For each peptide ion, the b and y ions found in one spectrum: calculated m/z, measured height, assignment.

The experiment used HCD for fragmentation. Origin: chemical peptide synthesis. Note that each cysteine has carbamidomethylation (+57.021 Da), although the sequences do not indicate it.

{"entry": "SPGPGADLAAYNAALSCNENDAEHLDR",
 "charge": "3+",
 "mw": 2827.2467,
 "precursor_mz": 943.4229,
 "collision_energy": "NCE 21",
 "masses": [175.119, 185.092, 242.114, 290.146, 370.688, 396.188, 403.230, 467.225, 485.223, 540.289, 582.252, 606.766, 669.331, 686.781, 695.336, 730.297, 740.369, 766.373, 786.839, 822.358, 837.410, 855.396, 857.876, 969.438, 996.429, 1000.473, 1031.948, 1067.466, 1098.481, 1114.516, 1124.008, 1181.522, 1185.553, 1212.524, 1213.519, 1217.040, 1245.551, 1256.591, 1270.061, 1294.078, 1322.588, 1327.575, 1369.675, 1372.555, 1459.587, 1572.671, 1643.708],
 "heights": [59, 42, 26, 56, 14, 12, 39, 37, 16, 70, 36, 17, 17, 50, 43, 92, 46, 41, 71, 63, 74, 19, 23, 39, 65, 37, 71, 99, 24, 18, 79, 87, 19, 31, 23, 41, 38, 54, 23, 55, 100, 31, 34, 47, 96, 16, 16],
 "ion": ["y1", "b2", "b3", "y2", "y6++", "b5", "y3", "b6", "y8++", "y4", "b7", "y10++", "y5", "y11++", "b8", "y12++", "y6", "b9", "y13++", "y14++", "b10", "y7", "y15++", "y8", "y17++", "b11", "y18++", "y19++", "y9", "b12", "y20++", "y21++", "b13", "y10", "b24++", "y22++", "y23++", "b14", "b25++", "y24++", "y25++", "b26++", "b15", "y11", "y12", "y13", "y14"]}

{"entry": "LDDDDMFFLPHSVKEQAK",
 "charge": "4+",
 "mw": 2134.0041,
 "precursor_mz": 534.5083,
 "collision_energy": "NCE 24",
 "masses": [147.113, 229.118, 341.858, 344.145, 346.208, 379.552, 428.575, 459.172, 463.756, 477.598, 512.283, 568.825, 574.199, 642.359, 674.647, 705.240, 715.893, 852.308, 896.440, 1023.558],
 "heights": [4, 10, 4, 3, 3, 3, 8, 4, 7, 14, 100, 36, 19, 93, 13, 19, 44, 7, 5, 4],
 "ion": ["y1", "b2", "y9+++", "b3", "y3", "y10+++", "y11+++", "b4", "y8++", "y12+++", "y9++", "y10++", "b5", "y11++", "y17+++", "b6", "y12++", "b7", "y15++", "y9"]}

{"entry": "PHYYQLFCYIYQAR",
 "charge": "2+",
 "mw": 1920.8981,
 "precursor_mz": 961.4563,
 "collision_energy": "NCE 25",
 "masses": [175.119, 235.119, 246.156, 374.215, 398.182, 475.232, 537.278, 561.246, 650.362, 689.304, 802.388, 813.425, 844.401, 912.930, 949.457, 973.456, 1109.487, 1120.524, 1233.609, 1272.551, 1361.667, 1385.635, 1524.730, 1548.698, 1676.757, 1687.794, 1747.794],
 "heights": [6, 100, 8, 9, 24, 1, 19, 14, 8, 19, 29, 10, 3, 44, 17, 27, 6, 38, 22, 4, 15, 8, 18, 2, 2, 19, 1],
 "ion": ["y1", "b2", "y2", "y3", "b3", "b7++", "y4", "b4", "y5", "b5", "b6", "y6", "y12++", "y13++", "b7", "y7", "b8", "y8", "y9", "b9", "y10", "b10", "y11", "b11", "b12", "y12", "b13"]}

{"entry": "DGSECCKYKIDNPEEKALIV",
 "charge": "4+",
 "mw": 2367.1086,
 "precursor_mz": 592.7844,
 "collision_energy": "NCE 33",
 "masses": [118.086, 173.056, 231.170, 260.088, 449.766, 543.386, 621.268, 672.429, 675.628, 678.782, 713.322, 735.803, 830.469, 848.851, 913.372, 977.419, 1000.350, 1012.938, 1069.480],
 "heights": [100, 15, 19, 10, 13, 4, 13, 13, 16, 22, 15, 19, 6, 6, 12, 12, 8, 6, 5],
 "ion": ["y1", "b2", "y2", "b3", "y8++", "y5", "b10++", "y6", "b17+++", "b11++", "b18+++", "b12++", "y14++", "b14++", "b15++", "b16++", "b8", "b17++", "b18++"]}

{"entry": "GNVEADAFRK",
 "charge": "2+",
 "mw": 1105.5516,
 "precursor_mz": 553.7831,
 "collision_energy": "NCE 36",
 "masses": [147.113, 172.072, 271.140, 303.214, 318.677, 354.195, 400.183, 418.717, 450.282, 468.251, 471.220, 521.319, 525.272, 636.346, 707.383, 836.426, 935.495, 960.453],
 "heights": [3, 100, 22, 5, 1, 3, 3, 5, 7, 7, 1, 52, 1, 36, 86, 79, 17, 1],
 "ion": ["y1", "b2", "b3", "y2", "y5++", "y6++", "b4", "y7++", "y3", "y8++", "b5", "y4", "y9++", "y5", "y6", "y7", "y8", "b9"]}

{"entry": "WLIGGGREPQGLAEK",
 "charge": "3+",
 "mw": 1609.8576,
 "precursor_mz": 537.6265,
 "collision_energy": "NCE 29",
 "masses": [147.113, 276.155, 300.171, 347.193, 413.255, 460.277, 470.276, 483.761, 517.298, 542.791, 571.302, 599.812, 656.354, 712.896, 742.409, 871.452, 966.516, 1198.617],
 "heights": [6, 4, 18, 4, 1, 1, 1, 1, 2, 1, 5, 52, 100, 25, 2, 1, 1, 1],
 "ion": ["y1", "y2", "b2", "y3", "b3", "y4", "b4", "b9++", "y5", "y10++", "y11++", "y12++", "y13++", "y14++", "y7", "y8", "b9", "y12"]}

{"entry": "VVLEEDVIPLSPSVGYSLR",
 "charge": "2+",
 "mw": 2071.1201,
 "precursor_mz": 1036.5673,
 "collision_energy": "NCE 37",
 "masses": [175.119, 199.144, 288.203, 312.228, 375.235, 441.271, 538.298, 570.313, 588.325, 595.320, 685.340, 694.388, 694.401, 781.420, 784.409, 878.473, 965.505, 1078.589, 1175.642, 1288.726, 1387.794, 1502.821, 1631.864],
 "heights": [5, 14, 1, 7, 2, 4, 2, 2, 1, 4, 13, 2, 2, 1, 2, 12, 8, 3, 100, 17, 4, 3, 2],
 "ion": ["y1", "b2", "y2", "b3", "y3", "b4", "y4", "b5", "y11++", "y5", "b6", "y6", "y13++", "y7", "b7", "y8", "y9", "y10", "y11", "y12", "y13", "y14", "y15"]}

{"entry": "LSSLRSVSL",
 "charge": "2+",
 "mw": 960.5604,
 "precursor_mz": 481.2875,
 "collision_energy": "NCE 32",
 "masses": [132.102, 201.123, 219.134, 415.740, 557.341, 561.336, 644.373, 674.420, 743.441, 761.452, 830.473, 848.484],
 "heights": [21, 19, 23, 1, 3, 7, 9, 11, 21, 75, 20, 100],
 "ion": ["y1", "b2", "y2", "b8++", "b5", "y5", "b6", "y6", "b7", "y7", "b8", "y8"]}

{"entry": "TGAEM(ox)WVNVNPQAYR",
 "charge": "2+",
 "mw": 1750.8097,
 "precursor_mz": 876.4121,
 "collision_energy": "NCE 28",
 "masses": [159.076, 175.119, 230.114, 338.182, 359.156, 409.219, 506.192, 634.331, 692.271, 697.338, 748.374, 791.339, 847.442, 905.382, 961.485, 1004.451, 1060.553, 1118.494, 1246.633, 1393.668],
 "heights": [9, 10, 9, 16, 10, 13, 16, 66, 16, 3, 68, 16, 25, 5, 100, 12, 61, 5, 40, 10],
 "ion": ["b2", "y1", "b3", "y2", "b4", "y3", "b5", "y5", "b6", "y11++", "y6", "b7", "y7", "b8", "y8", "b9", "y9", "b10", "y10", "y11"]}

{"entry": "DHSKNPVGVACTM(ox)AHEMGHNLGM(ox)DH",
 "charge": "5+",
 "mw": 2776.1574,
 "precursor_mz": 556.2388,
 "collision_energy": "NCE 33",
 "masses": [127.050, 156.077, 253.093, 271.104, 291.635, 312.163, 340.125, 340.162, 389.696, 418.139, 418.206, 420.177, 448.688, 467.741, 468.220, 475.161, 503.259, 538.215, 582.263, 583.275, 588.245, 591.558, 615.237, 667.267, 679.316, 702.288, 742.835, 756.295, 806.819, 886.834, 922.353],
 "heights": [1, 100, 46, 11, 4, 3, 5, 23, 12, 2, 2, 2, 1, 3, 8, 16, 2, 3, 15, 5, 9, 4, 14, 4, 2, 6, 3, 4, 7, 5, 8],
 "ion": ["b2++", "y1", "b2", "y2", "b5++", "b9+++", "b3", "b6++", "b7++", "y3", "b8++", "y7++", "y8++", "b9++", "b4", "y4", "b10++", "y14+++", "b5", "b11++", "y5", "y15+++", "y16+++", "y18+++", "b6", "y6", "b14++", "y13++", "y14++", "y15++", "y16++"]}

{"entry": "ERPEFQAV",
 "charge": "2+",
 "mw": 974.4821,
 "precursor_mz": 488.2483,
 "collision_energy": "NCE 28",
 "masses": [118.086, 189.123, 256.627, 286.151, 317.182, 330.161, 383.204, 394.190, 429.709, 464.250, 512.246, 659.315, 690.346, 787.373, 858.410],
 "heights": [62, 72, 1, 19, 3, 10, 2, 46, 22, 1, 37, 55, 4, 100, 45],
 "ion": ["y1", "y2", "b4++", "b2", "y3", "b5++", "b3", "b6++", "b7++", "y4", "b4", "b5", "y6", "b6", "b7"]}

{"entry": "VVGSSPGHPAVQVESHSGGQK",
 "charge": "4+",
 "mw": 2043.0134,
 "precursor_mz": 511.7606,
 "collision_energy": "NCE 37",
 "masses": [147.113, 195.111, 199.144, 256.166, 307.156, 332.193, 350.672, 389.214, 464.728, 476.246, 487.580, 538.938, 613.305, 613.810, 648.989, 662.336, 700.337, 730.866, 759.376, 807.903, 829.380, 923.446, 928.448, 1056.507, 1155.575, 1226.612, 1323.665],
 "heights": [87, 8, 86, 18, 16, 18, 27, 35, 11, 91, 15, 31, 55, 17, 29, 100, 87, 20, 17, 56, 60, 11, 57, 31, 10, 11, 52],
 "ion": ["y1", "y4++", "b2", "b3", "y6++", "y3", "y7++", "y4", "y9++", "y5", "y14+++", "y16+++", "y6", "y12++", "y20+++", "y13++", "y7", "y14++", "y15++", "y16++", "y8", "y19++", "y9", "y10", "y11", "y12", "y13"]}

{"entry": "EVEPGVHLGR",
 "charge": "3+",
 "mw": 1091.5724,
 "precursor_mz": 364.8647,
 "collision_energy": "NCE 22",
 "masses": [173.116, 175.119, 229.118, 232.140, 241.645, 291.180, 319.690, 345.224, 358.161, 368.217, 432.738, 482.283, 581.352, 638.373, 735.426],
 "heights": [1, 1, 2, 2, 4, 1, 16, 4, 1, 100, 5, 9, 1, 3, 1],
 "ion": ["y3++", "y1", "b2", "y2", "y4++", "y5++", "y6++", "y3", "b3", "y7++", "y8++", "y4", "y5", "y6", "y7"]}